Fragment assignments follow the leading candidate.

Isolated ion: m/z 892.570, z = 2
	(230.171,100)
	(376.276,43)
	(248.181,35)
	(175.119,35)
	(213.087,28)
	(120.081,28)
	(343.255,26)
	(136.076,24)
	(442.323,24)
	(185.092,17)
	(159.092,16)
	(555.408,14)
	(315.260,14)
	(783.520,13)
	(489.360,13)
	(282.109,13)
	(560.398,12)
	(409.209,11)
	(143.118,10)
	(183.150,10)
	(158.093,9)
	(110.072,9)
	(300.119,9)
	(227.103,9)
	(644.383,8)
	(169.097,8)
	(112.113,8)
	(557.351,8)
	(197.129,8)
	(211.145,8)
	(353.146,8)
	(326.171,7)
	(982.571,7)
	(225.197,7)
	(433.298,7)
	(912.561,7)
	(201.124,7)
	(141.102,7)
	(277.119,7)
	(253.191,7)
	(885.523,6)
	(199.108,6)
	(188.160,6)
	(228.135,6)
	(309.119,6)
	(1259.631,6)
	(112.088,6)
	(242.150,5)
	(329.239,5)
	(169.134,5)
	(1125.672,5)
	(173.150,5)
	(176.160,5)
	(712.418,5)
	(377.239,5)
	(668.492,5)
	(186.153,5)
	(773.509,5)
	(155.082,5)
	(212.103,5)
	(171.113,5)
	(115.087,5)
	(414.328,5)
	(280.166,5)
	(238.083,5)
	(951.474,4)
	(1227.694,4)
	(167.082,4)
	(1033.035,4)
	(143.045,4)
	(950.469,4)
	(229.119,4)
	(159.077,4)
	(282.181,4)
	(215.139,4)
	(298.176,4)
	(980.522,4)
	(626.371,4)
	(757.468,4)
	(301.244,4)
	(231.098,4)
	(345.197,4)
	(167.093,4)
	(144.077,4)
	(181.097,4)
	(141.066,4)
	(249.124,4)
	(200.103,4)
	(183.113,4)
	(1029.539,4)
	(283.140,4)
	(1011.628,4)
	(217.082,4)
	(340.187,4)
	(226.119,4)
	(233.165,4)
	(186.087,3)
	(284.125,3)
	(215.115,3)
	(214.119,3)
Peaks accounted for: y1 +K[TMT6plex] = 376.276; y2 +L = 489.360; y3 +A = 560.398; y5 +NV = 773.509; b1 +[TMT6plex]-L = 343.255; b2 +V = 442.323; b3 +L = 555.408; b4 +L = 668.492; b5 +D = 783.520; b6 +E = 912.561; b7 +V = 1011.628; b8 +N = 1125.672; a1 = 315.260; a2 = 414.328; whole tag = 230.171
Best match: [TMT6plex]-LVLLDEVNVALK[TMT6plex] (prob. 0.99)
Cleavages seen: 11 of 11 | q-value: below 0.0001 | From protein: Cob(I)yrinic acid a,c-diamide adenosyltransferase (Synpcc7942_0957, Q31PN2) | Position in protein: 141-152 | Taxon: Synechococcus elongatus | Precursor neutral mass: 1783.125 Da | Residues whose order the peaks leave open: none

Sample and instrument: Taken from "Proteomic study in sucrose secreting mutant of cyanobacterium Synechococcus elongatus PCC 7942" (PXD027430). Species: Synechococcus elongatus PCC 7942 = FACHB-805. The sample: strain: PCC 7942. Cleavage enzyme: trypsin. The mass spectrometer used for acquisition was Q Exactive HF.